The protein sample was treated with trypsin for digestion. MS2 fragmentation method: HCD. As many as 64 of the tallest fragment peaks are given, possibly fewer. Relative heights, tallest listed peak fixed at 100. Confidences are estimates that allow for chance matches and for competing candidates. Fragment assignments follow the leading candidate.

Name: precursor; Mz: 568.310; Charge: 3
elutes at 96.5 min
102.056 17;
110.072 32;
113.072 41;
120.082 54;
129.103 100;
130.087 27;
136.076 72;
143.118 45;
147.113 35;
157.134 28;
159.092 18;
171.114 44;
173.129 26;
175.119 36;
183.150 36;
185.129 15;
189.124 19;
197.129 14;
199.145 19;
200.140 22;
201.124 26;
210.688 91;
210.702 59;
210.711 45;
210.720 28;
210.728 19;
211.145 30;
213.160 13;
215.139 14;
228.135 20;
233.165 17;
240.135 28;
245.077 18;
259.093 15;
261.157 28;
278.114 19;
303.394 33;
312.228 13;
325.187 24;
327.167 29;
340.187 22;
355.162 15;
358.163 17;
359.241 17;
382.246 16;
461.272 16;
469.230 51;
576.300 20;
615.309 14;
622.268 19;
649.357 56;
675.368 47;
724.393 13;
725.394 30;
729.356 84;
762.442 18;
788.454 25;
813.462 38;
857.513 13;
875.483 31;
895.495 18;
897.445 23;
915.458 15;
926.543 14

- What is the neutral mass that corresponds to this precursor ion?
  The calculation (m/z − 1.00728) × 3 returns 1701.908 Da.

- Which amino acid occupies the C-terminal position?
  K, that is, lysine.

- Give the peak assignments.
  129.103 [y1-H2O]; 729.356 [b6]; 675.368 [y6]; 147.113 [y1]; 875.483 [y8]; 261.157 [y2]; 130.087 [y1-NH3]; 788.454 [y7]; 897.445 [b8-H2O]; 576.300 [y5]; 102.056 [a1]; 461.272 [y4]; 915.458 [b8]; 615.309 [b5]

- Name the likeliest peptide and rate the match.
  ERESLNVSIVDSINK
Probability correct: 90%
Competing matches: none

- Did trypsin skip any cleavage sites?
  Total missed: 1 (after R2).